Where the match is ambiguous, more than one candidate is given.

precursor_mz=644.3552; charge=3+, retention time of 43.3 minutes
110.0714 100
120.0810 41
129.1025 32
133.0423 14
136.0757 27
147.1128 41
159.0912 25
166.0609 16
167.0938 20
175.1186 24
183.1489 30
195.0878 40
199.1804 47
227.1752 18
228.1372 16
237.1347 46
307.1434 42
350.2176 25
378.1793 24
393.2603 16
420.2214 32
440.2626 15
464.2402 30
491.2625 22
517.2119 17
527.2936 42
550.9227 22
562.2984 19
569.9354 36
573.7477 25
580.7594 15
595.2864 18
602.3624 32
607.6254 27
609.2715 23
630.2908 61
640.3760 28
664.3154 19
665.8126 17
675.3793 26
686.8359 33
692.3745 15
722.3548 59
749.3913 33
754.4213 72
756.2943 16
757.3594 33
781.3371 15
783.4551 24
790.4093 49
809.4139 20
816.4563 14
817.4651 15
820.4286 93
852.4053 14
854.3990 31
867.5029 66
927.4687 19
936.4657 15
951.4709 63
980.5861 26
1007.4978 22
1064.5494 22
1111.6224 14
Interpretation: VHLVDQGAMLLNISGHVK
Est. probability: 99%
Molecular formula: C85H143N25O24S | Theoretical neutral mass: 1930.0459 Da | Precursor error: -1.1 ppm | Matched intensity: 39% | Cleavages seen: 12 of 17 | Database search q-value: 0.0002 | Protein's organism: Bos taurus | Observed mass: 1930.044 Da | Residues the ladder does not order: V1-H2, V4-Q6, G15-V17
Fragment ions: 110.0714 -> Imm-H, 129.1025 -> y1-H2O, 147.1128 -> y1, 237.1347 -> b2, 350.2176 -> b3, 440.2626 -> y4, 527.2936 -> y5, 640.3760 -> y6, 675.3793 -> y13-H2O^2+, 692.3745 -> b6, 749.3913 -> b7, 754.4213 -> y7, 820.4286 -> b8, 867.5029 -> y8, 951.4709 -> b9, 980.5861 -> y9, 1064.5494 -> b10, 1111.6224 -> y10

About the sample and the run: The sample was sourced from Bos taurus. Conditions of this sample: strain: Holstein; material: rumen epithelium. Enzyme: trypsin. Peptides were fragmented with HCD and the spectra were recorded on Q Exactive HF.